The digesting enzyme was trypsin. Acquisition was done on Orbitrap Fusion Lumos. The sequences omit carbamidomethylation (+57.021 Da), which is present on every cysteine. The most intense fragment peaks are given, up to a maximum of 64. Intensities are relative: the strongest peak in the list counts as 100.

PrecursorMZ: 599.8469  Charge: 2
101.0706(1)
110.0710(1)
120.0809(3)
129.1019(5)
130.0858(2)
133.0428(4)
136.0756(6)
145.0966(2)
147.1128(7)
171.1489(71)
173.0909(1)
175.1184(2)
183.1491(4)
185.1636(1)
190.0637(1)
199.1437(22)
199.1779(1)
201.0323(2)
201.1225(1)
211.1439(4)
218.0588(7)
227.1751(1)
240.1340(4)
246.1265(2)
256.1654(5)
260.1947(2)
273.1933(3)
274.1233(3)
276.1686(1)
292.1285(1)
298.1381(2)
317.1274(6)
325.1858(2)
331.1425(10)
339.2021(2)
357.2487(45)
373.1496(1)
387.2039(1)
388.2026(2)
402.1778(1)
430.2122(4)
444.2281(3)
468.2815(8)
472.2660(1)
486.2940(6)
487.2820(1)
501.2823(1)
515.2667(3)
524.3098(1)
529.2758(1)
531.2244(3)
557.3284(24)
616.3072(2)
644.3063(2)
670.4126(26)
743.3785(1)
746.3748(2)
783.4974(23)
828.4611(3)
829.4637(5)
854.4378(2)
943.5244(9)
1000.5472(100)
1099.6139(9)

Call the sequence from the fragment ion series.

Precursor m/z 599.8469 at 2+ works out to 1197.679 Da neutral mass.

y series from the C-terminal end, starting value H2O + H+ (19.018):
y1 147.1128: +128.0950 = K
y2 260.1947: +113.0819 = L/I
y3 357.2487: +97.0540 = P
y4 486.2940: +129.0453 = E
y5 557.3284: +71.0344 = A
y6 670.4126: +113.0842 = L/I
y7 783.4974: +113.0848 = L/I
y8 943.5244: +160.0270 = C(+57.02)
y9 1000.5472: +57.0228 = G
y10 1099.6139: +99.0667 = V
How far from the last y ion to MH+? 99.07 = V

b ladder from the N-terminus, baseline proton = 1.007:
b2 199.1437: +198.1364 = tentatively V + V
b3 256.1654: +57.0217 = G
b5 529.2758: +273.1104 = perhaps C(+57.02) + L/I, or S + W (order unknown)

Peptide match VVGCLIAEPIK; calc. mass 1197.679 Da. The masses do not tell L from I, so that choice is not read from the ladders.

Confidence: 99%
Assignments:
mz,ion
129.1019,y1-H2O
130.0858,y1-NH3
133.0428,immonium C(cam)
147.1128,y1
171.1489,a2
183.1491,internal PI-CO
190.0637,internal GC-CO
199.1437,b2
199.1779,internal LI-CO
211.1439,internal PI
218.0588,internal GC
227.1751,internal LI
246.1265,internal CL-CO
256.1654,b3
260.1947,y2
274.1233,internal CL
298.1381,internal AEP
317.1274,internal VGC
331.1425,internal GCL
357.2487,y3
387.2039,internal CLI
430.2122,internal VGCL
444.2281,internal GCLI
468.2815,y4-H2O
472.2660,y8(2+)
486.2940,y4
501.2823,a5
529.2758,b5
557.3284,y5
670.4126,y6
783.4974,y7
943.5244,y8
1000.5472,y9
1099.6139,y10